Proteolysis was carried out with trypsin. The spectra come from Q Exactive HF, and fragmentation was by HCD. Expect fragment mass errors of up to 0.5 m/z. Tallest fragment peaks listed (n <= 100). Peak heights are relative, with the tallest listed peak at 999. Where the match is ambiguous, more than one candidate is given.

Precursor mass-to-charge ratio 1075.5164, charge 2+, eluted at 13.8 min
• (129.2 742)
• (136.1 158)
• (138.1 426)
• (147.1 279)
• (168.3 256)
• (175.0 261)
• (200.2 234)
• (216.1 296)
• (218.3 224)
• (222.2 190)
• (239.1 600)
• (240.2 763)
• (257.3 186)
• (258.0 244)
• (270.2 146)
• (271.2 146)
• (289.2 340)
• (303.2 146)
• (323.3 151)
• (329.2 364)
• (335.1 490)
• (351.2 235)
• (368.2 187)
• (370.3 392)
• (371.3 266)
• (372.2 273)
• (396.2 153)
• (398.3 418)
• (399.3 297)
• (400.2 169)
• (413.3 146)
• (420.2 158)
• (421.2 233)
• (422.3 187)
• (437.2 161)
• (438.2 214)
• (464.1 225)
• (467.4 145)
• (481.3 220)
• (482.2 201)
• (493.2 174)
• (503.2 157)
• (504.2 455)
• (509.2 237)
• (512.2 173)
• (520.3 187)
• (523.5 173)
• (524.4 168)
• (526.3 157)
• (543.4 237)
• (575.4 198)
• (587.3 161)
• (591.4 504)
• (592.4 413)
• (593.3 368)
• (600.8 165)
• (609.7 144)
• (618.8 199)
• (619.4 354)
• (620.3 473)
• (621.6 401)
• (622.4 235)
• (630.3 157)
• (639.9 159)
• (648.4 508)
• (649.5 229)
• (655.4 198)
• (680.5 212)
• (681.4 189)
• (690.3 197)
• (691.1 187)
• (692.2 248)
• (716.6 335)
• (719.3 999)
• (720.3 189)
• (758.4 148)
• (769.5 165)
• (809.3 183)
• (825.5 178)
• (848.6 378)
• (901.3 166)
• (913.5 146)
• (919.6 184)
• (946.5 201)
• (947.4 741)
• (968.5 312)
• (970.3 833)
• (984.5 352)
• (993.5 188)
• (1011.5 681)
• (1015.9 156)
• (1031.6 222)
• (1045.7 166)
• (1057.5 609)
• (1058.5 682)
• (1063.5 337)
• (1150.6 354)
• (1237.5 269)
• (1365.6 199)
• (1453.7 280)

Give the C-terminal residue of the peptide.
K, lysine.

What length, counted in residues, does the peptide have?
The peptide has 22 residues.

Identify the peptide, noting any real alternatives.
QKLEQASGASSSQEAGSSQAAK
Confidence: confident

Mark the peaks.
  129.2 y1-H2O
  147.1 y1
  200.2 y2-H2O
  218.3 y2
  239.1 b2-H2O
  240.2 b2-NH3
  257.3 b2
  289.2 y3
  370.3 b3
  481.3 b4-H2O
  504.2 y5
  591.4 y6
  619.4 y13(2+)
  648.4 y7
  649.5 y7 iso1
  680.5 b6-H2O
  716.6 b14(2+)
  825.5 b8-NH3
  848.6 y9
  913.5 b9
  947.4 y20(2+)
  1011.5 y21(2+)
  1063.5 y11
  1150.6 y12
  1365.6 y15

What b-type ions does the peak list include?
b2, b3, b9 and b14.

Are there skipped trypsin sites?
Yes: after K2 (1 in all).